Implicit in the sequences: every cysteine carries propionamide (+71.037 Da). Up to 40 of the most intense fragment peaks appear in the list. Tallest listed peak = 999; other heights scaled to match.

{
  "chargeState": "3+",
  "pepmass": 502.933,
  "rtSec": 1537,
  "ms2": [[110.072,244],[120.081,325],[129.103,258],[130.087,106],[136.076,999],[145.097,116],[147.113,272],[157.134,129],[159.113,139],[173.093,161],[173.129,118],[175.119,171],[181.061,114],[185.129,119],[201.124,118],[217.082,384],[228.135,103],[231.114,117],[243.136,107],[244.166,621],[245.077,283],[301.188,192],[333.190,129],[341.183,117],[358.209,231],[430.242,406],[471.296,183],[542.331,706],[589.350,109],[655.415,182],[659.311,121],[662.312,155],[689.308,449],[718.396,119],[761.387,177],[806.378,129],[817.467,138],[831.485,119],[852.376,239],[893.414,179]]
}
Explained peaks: 136.076 (imm. Y), 542.331 (y5), 244.166 (y2), 689.308 (b7), 217.082 (int ES), 147.113 (y1), 129.103 (y1-H2O), 852.376 (b8), 358.209 (y3), 471.296 (y4), 655.415 (y6), 157.134 (int LA-CO), 185.129 (int LA), 341.183 (b3-H2O), 130.087 (y1-NH3), 228.135 (int IN)
Best match: KTESGADYLAINPK (99%)
Modifications: none
Elemental formula: C66H107N17O23
Bond coverage: 7 of 13
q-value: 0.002
Neutral mass: 1505.777 Da
Order not fixed by the main ion series: K1-D7

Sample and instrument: enzyme=trypsin. The peptides were measured on Q Exactive.